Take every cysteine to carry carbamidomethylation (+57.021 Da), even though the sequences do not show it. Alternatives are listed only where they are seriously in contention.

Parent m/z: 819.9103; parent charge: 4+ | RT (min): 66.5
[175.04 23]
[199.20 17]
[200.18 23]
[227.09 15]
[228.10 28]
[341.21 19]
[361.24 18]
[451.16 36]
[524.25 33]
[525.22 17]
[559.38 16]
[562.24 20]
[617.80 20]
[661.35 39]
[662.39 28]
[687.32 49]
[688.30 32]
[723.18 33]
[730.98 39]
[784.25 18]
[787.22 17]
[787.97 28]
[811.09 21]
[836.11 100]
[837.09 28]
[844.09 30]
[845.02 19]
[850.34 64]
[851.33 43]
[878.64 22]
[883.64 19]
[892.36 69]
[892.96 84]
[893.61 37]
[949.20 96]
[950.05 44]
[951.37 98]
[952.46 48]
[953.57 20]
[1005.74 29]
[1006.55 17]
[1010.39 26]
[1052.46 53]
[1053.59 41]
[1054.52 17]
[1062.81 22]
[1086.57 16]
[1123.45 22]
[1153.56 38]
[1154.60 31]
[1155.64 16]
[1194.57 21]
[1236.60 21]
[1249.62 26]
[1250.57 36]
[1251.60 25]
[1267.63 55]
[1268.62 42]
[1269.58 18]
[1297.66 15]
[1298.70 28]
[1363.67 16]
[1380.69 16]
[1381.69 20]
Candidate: LPHDVVPADNRDDPEIILNTTTYYYSVR
Confidence: firm
Mods: none
Formula: C146H222N38O48
Calculated mass: 3275.6099 Da
Cleavages seen: 14 of 27
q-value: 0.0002
Protein: Ryanodine receptor 1 (RYR1, P21817)
Species: Homo sapiens
Observed mass: 3275.612 Da
Residues the ladder does not order: L1-V5, P7-E15, S26-V27
Identified fragments: 175.04 is y1 +R, 361.24 is y3 +SV, 524.25 is y4 +Y, 687.32 is y5 +Y, 850.34 is y6 +Y, 951.37 is y7 +T, 1052.46 is y8 +T, 1153.56 is y9 +T, 1267.63 is y10 +N, 1380.69 is y11 +L, 562.24 is b5, 661.35 is b6 +V, 836.11 is b15++, 892.36 is b16++ +I, 949.20 is b17++ +I, 1005.74 is b18++ +L, 1062.81 is b19++ +N, 1249.62 is y10-H2O, 1250.57 is y10-NH3, 1363.67 is y11-NH3, 883.64 is b16-H2O++, 851.33 is y6 iso1, 952.46 is y7 iso1, 1053.59 is y8 iso1, 1154.60 is y9 iso1, 1251.60 is y10-NH3 iso1, 1268.62 is y10 iso1

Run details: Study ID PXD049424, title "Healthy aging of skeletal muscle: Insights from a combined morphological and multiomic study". This sample is of Homo sapiens origin. Cryosections lysed in SDS buffer with sonication, reduced (TCEP), alkylated (IAA), S-Trap trypsin digestion; nano-LC C18 120 min gradient, DIA acquisition on Orbitrap with iRT standards; MaxQuant library-based LFQ. Recorded for this sample: material: skeletal muscle biopsy; clinical group: healthy (no neuromuscular disorder); extract: whole tissue protein lysate, tryptic digest. The digestion used trypsin. MS instrument: Orbitrap Fusion Lumos | fragmentation: HCD. Expect fragment mass errors of up to 0.5 m/z.